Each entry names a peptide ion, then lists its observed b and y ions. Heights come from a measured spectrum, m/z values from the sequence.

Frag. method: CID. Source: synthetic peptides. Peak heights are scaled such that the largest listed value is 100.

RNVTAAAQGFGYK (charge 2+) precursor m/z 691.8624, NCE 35
271.151 = 3 (b2), 307.174 = 3 (b6++), 310.176 = 22 (y2), 342.693 = 11 (b7++), 350.177 = 1 (y6++), 367.198 = 42 (y3), 370.220 = 6 (b3), 385.695 = 1 (y7++), 406.722 = 2 (b8++), 421.214 = 1 (y8++),
435.233 = 19 (b9++), 471.267 = 10 (b4), 507.256 = 1 (y10++), 508.767 = 6 (b10++), 514.266 = 43 (y4), 537.278 = 13 (b11++), 542.305 = 24 (b5), 556.790 = 1 (y11++), 571.287 = 69 (y5), 613.342 = 47 (b6),
618.810 = 5 (b12++), 684.379 = 59 (b7), 699.346 = 5 (y6), 770.383 = 36 (y7), 812.437 = 91 (b8), 841.420 = 30 (y8), 869.459 = 65 (b9), 912.457 = 17 (y9), 1013.505 = 17 (y10), 1016.527 = 70 (b10),
1073.549 = 100 (b11), 1112.573 = 6 (y11), 1226.616 = 23 (y12), 1236.612 = 75 (b12)

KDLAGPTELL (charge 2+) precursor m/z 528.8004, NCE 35
243.140 = 3 (b5++), 244.129 = 4 (b2), 245.186 = 20 (y2), 342.190 = 8 (b7++), 357.213 = 14 (b3), 374.229 = 5 (y3), 406.711 = 15 (b8++), 428.250 = 51 (b4), 463.253 = 100 (b9++), 475.276 = 1 (y4),
485.272 = 19 (b5), 572.329 = 20 (y5), 582.325 = 2 (b6), 629.350 = 49 (y6), 683.372 = 16 (b7), 700.388 = 16 (y7), 812.415 = 77 (b8), 813.472 = 30 (y8), 925.499 = 90 (b9), 928.499 = 5 (y9)

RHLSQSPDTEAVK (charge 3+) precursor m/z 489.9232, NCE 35
147.113 = 2 (y1), 204.129 = 1 (b3++), 223.634 = 1 (y4++), 246.181 = 1 (y2), 247.645 = 9 (b4++), 274.158 = 1 (y5++), 294.167 = 12 (b2), 311.675 = 25 (b5++), 317.218 = 3 (y3), 355.191 = 77 (b6++),
380.198 = 100 (y7++), 403.717 = 1 (b7++), 407.251 = 19 (b3), 423.714 = 24 (y8++), 446.261 = 2 (y4), 461.230 = 8 (b8++), 494.283 = 9 (b4), 511.754 = 2 (b9++), 531.259 = 7 (y10++), 547.309 = 8 (y5),
576.276 = 2 (b10++), 611.794 = 9 (b11++), 622.342 = 16 (b5), 656.331 = 1 (y12++), 661.328 = 12 (b12++), 662.336 = 16 (y6), 709.374 = 32 (b6), 759.388 = 87 (y7), 806.427 = 1 (b7), 846.420 = 32 (y8),
921.454 = 1 (b8), 974.479 = 3 (y9), 1022.501 = 1 (b9), 1061.511 = 2 (y10), 1222.581 = 1 (b11)

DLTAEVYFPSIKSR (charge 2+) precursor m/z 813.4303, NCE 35
229.118 = 1 (b2), 262.151 = 2 (y2), 330.166 = 4 (b3), 390.246 = 11 (y3), 401.203 = 5 (b4), 417.745 = 3 (y7++), 499.277 = 2 (y8++), 503.330 = 4 (y4), 530.246 = 14 (b5), 548.811 = 4 (y9++),
590.362 = 5 (y5), 613.332 = 8 (y10++), 629.314 = 12 (b6), 648.851 = 10 (y11++), 682.858 = 4 (b12++), 687.415 = 89 (y6), 699.375 = 27 (y12++), 726.374 = 3 (b13++), 755.917 = 27 (y13++), 792.377 = 20 (b7),
834.483 = 64 (y7), 939.446 = 10 (b8), 997.547 = 100 (y8), 1036.499 = 1 (b9), 1096.615 = 43 (y9), 1123.531 = 1 (b10), 1225.658 = 17 (y10), 1236.615 = 3 (b11), 1296.695 = 7 (y11), 1364.710 = 1 (b12),
1397.742 = 3 (y12), 1451.742 = 2 (b13)

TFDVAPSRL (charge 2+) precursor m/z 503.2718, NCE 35
236.648 = 1 (y4++), 321.700 = 1 (y6++), 364.150 = 42 (b3), 375.235 = 2 (y3), 452.748 = 2 (y8++), 463.219 = 40 (b4), 472.288 = 100 (y4), 534.256 = 55 (b5), 543.325 = 88 (y5), 631.309 = 1 (b6),
642.393 = 27 (y6), 718.341 = 1 (b7), 757.420 = 82 (y7), 874.442 = 1 (b8), 904.489 = 1 (y8)

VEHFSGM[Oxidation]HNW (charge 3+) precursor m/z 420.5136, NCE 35
183.592 = 2 (b3++), 205.097 = 22 (y1), 228.603 = 1 (y3++), 229.118 = 10 (b2), 257.126 = 4 (b4++), 300.642 = 16 (b5++), 302.121 = 14 (y4++), 319.140 = 16 (y2), 329.153 = 9 (b6++), 330.632 = 8 (y5++),
366.177 = 27 (b3), 374.148 = 10 (y6++), 447.682 = 14 (y7++), 456.199 = 8 (y3), 471.200 = 24 (b8++), 513.246 = 11 (b4), 516.211 = 21 (y8++), 528.222 = 100 (b9++), 580.733 = 67 (y9++), 600.278 = 9 (b5),
603.234 = 10 (y4), 657.299 = 2 (b6), 660.256 = 19 (y5), 747.288 = 6 (y6), 804.334 = 3 (b7), 894.356 = 2 (y7), 941.393 = 1 (b8)

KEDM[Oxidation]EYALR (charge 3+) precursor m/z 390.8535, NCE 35
175.119 = 14 (y1), 180.124 = 1 (y3++), 187.090 = 1 (b3++), 258.145 = 6 (b2), 288.203 = 20 (y2), 325.129 = 4 (b5++), 326.177 = 8 (y5++), 373.172 = 100 (b3), 399.694 = 15 (y6++), 406.660 = 6 (b6++),
442.179 = 22 (b7++), 457.208 = 1 (y7++), 498.721 = 6 (b8++), 521.729 = 9 (y8++), 649.250 = 8 (b5), 651.346 = 3 (y5), 883.350 = 1 (b7)

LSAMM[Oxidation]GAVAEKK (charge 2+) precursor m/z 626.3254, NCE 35
201.123 = 3 (b2), 272.160 = 8 (b3), 275.208 = 42 (y2), 323.200 = 8 (y6++), 403.201 = 14 (b4), 404.250 = 24 (y3), 425.229 = 12 (y8++), 475.287 = 32 (y4), 490.749 = 26 (y9++), 526.267 = 82 (y10++),
550.236 = 14 (b5), 553.273 = 15 (b11++), 569.783 = 100 (y11++), 574.356 = 40 (y5), 607.258 = 23 (b6), 645.393 = 19 (y6), 678.295 = 7 (b7), 702.414 = 54 (y7), 777.363 = 16 (b8), 848.400 = 17 (b9),
849.450 = 55 (y8), 977.443 = 31 (b10), 980.490 = 30 (y9), 1051.527 = 15 (y10), 1105.538 = 29 (b11), 1138.559 = 4 (y11)

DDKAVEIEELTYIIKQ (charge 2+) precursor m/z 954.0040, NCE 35
275.171 = 12 (y2), 359.156 = 7 (b3), 388.255 = 23 (y3), 430.193 = 23 (b4), 501.340 = 24 (y4), 504.292 = 1 (y8++), 515.240 = 1 (b9++), 529.262 = 35 (b5), 571.782 = 2 (b10++), 622.306 = 4 (b11++),
625.356 = 2 (y10++), 658.304 = 25 (b6), 664.403 = 36 (y5), 703.838 = 8 (b12++), 739.411 = 1 (y12++), 760.380 = 12 (b13++), 765.451 = 47 (y6), 771.388 = 50 (b7), 774.930 = 2 (y13++), 816.922 = 7 (b14++),
838.977 = 39 (y14++), 878.535 = 32 (y7), 880.969 = 15 (b15++), 896.491 = 99 (y15++), 900.431 = 27 (b8), 1007.577 = 38 (y8), 1029.474 = 19 (b9), 1136.620 = 96 (y9), 1142.558 = 39 (b10), 1243.605 = 42 (b11),
1249.704 = 70 (y10), 1378.746 = 100 (y11), 1406.669 = 36 (b12), 1477.815 = 50 (y12), 1519.753 = 73 (b13), 1548.852 = 35 (y13), 1632.837 = 94 (b14), 1676.947 = 1 (y14), 1760.932 = 8 (b15)

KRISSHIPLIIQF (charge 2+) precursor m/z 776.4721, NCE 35
285.203 = 1 (b2), 294.145 = 4 (y2), 355.209 = 2 (b6++), 398.287 = 1 (b3), 407.229 = 6 (y3), 411.751 = 3 (b7++), 460.277 = 2 (b8++), 485.319 = 1 (b4), 490.800 = 1 (y8++), 516.819 = 8 (b9++),
520.313 = 2 (y4), 534.316 = 1 (y9++), 572.352 = 1 (b5), 573.361 = 31 (b10++), 577.832 = 1 (y10++), 629.903 = 28 (b11++), 633.397 = 1 (y5), 634.374 = 1 (y11++), 693.933 = 88 (b12++), 709.410 = 9 (b6),
712.425 = 6 (y12++), 730.450 = 60 (y6), 822.494 = 100 (b7), 843.534 = 5 (y7), 919.547 = 2 (b8), 980.593 = 2 (y8), 1032.631 = 11 (b9), 1067.625 = 1 (y9), 1145.715 = 26 (b10), 1154.657 = 1 (y10),
1258.799 = 20 (b11), 1267.741 = 1 (y11), 1386.858 = 1 (b12), 1423.842 = 1 (y12)

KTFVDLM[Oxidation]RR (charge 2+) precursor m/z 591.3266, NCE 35
175.119 = 19 (y1), 230.150 = 4 (b2), 296.160 = 5 (b5++), 296.173 = 5 (y4++), 331.220 = 6 (y2), 352.703 = 1 (b6++), 377.218 = 3 (b3), 403.221 = 4 (y6++), 426.220 = 2 (b7++), 476.287 = 26 (b4),
476.755 = 26 (y7++), 478.255 = 6 (y3), 504.271 = 9 (b8++), 527.279 = 100 (y8++), 591.314 = 1 (b5), 591.340 = 1 (y4), 704.398 = 4 (b6), 706.366 = 11 (y5), 805.435 = 2 (y6), 851.433 = 1 (b7),
952.503 = 5 (y7), 1007.534 = 20 (b8), 1053.551 = 6 (y8)

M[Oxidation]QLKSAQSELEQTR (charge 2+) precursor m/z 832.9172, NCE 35
276.101 = 11 (b2), 276.167 = 11 (y2), 389.185 = 20 (b3), 402.208 = 1 (b7++), 404.225 = 9 (y3), 431.717 = 1 (y7++), 510.245 = 1 (b9++), 517.280 = 4 (b4), 531.265 = 1 (y9++), 533.268 = 12 (y4),
604.312 = 7 (b5), 631.308 = 2 (b11++), 638.828 = 13 (y11++), 646.352 = 20 (y5), 675.349 = 6 (b6), 695.338 = 27 (b12++), 695.370 = 27 (y12++), 745.861 = 2 (b13++), 759.400 = 3 (y13++), 775.394 = 10 (y6),
803.408 = 10 (b7), 862.427 = 30 (y7), 890.440 = 1 (b8), 990.485 = 23 (y8), 1019.483 = 5 (b9), 1061.522 = 37 (y9), 1132.567 = 4 (b10), 1148.554 = 100 (y10), 1261.609 = 6 (b11), 1276.649 = 30 (y11),
1389.668 = 14 (b12), 1389.733 = 14 (y12), 1490.716 = 2 (b13), 1517.792 = 1 (y13)

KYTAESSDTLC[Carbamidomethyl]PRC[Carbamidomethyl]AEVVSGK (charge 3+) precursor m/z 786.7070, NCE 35
245.155 = 1 (y5++), 291.166 = 7 (y3), 292.166 = 6 (b2), 297.150 = 1 (b5++), 345.195 = 1 (y7++), 384.182 = 1 (b7++), 390.235 = 4 (y4), 393.213 = 1 (b3), 425.210 = 1 (y8++), 464.250 = 2 (b4),
489.303 = 5 (y5), 492.219 = 1 (b9++), 503.261 = 1 (y9++), 548.761 = 1 (b10++), 551.787 = 4 (y10++), 593.293 = 4 (b5), 618.346 = 1 (y6), 631.803 = 6 (y11++), 677.303 = 1 (b12++), 680.325 = 2 (b6),
688.345 = 2 (y12++), 689.383 = 2 (y7), 738.869 = 52 (y13++), 755.354 = 3 (b13++), 767.357 = 2 (b7), 796.382 = 4 (y14++), 835.369 = 1 (b14++), 839.898 = 15 (y15++), 849.413 = 1 (y8), 870.888 = 2 (b15++),
882.384 = 12 (b8), 883.414 = 44 (y16++), 935.409 = 11 (b16++), 947.935 = 27 (y17++), 983.432 = 37 (b9), 983.454 = 37 (y18++), 984.943 = 18 (b17++), 1005.515 = 1 (y9), 1033.978 = 100 (y19++), 1034.477 = 100 (b18++),
1077.993 = 6 (b19++), 1096.516 = 2 (b10), 1102.567 = 5 (y10), 1106.504 = 15 (b20++), 1115.509 = 91 (y20++), 1256.546 = 2 (b11), 1262.598 = 3 (y11), 1353.599 = 1 (b12), 1375.682 = 1 (y12), 1476.730 = 2 (y13),
1509.700 = 1 (b13), 1591.757 = 1 (y14), 1678.789 = 1 (y15), 1740.768 = 1 (b15), 1765.821 = 1 (y16), 1869.811 = 1 (b16), 1894.863 = 1 (y17), 1968.879 = 1 (b17)